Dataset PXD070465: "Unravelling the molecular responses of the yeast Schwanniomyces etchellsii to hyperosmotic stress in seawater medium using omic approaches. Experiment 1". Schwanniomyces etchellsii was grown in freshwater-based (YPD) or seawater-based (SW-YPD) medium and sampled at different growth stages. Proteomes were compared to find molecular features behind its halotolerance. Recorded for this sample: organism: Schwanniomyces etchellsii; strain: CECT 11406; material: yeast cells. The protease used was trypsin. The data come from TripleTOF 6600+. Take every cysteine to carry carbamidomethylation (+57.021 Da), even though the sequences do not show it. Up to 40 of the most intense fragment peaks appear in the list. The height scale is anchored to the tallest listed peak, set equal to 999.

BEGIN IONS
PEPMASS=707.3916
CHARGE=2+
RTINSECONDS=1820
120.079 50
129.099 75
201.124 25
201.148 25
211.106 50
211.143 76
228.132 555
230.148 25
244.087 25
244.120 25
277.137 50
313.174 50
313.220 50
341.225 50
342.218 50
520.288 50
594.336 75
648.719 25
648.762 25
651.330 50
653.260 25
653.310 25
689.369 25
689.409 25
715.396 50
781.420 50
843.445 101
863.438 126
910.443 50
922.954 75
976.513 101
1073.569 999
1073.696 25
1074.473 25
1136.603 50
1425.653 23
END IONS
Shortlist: {"LNIPLYYNYIK": "90%"}
Mods: none
Calculated mass: 1412.7704 Da
Precursor mass error: -1.2 ppm
Share of listed intensity explained: 63%
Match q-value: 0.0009
Order not shown by the fragments: L1-N2, Y6-K11
Identified fragments:
y8: 1073.57
b2: 228.13
y6: 863.44
y7: 976.51
internal-IP: 211.14
b2-NH3: 211.11
a3: 313.22
b3: 341.23